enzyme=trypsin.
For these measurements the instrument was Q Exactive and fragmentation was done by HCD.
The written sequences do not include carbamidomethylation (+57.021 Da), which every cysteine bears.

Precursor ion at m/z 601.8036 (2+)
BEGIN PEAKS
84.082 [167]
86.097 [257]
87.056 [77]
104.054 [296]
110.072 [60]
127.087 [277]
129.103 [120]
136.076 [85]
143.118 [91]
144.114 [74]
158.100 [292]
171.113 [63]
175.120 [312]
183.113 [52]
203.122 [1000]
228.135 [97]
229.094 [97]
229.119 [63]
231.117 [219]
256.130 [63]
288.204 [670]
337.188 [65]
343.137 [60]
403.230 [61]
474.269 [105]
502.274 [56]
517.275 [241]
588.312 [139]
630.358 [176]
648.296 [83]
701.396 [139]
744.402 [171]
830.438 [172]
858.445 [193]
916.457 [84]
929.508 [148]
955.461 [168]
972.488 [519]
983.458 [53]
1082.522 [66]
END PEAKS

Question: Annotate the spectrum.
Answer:
175.120  y(1) +R
288.204  y(2) +I
403.230  y(3) +D
517.275  y(4) +N
630.358  y(5) +I
744.402  y(6) +N
858.445  y(7) +N
972.488  y(8) +N
231.117  b(2) +MV
955.461  y(8)-NH3
203.122  a(2)
228.135  internal NI
229.094  internal NN
229.119  internal DI
343.137  internal NNN
86.097  imm(L/I)
87.056  imm(N)
104.054  imm(M)

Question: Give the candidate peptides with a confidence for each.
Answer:
#1 MVNNNINDIR (confidence 99%)

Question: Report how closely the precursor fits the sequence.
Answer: m/z (calc) = 601.8010; error = +4.4 ppm.

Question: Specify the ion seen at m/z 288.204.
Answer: m/z 288.204 corresponds to y(2), i.e. the last 2 residues (IR), charge 1+.

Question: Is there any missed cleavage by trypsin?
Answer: It has none.

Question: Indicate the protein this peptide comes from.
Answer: Conjugal transfer protein (HNP85_001475, A0A2L1CAT1), residues 518 to 527 (other genes whose proteins hold it: 8).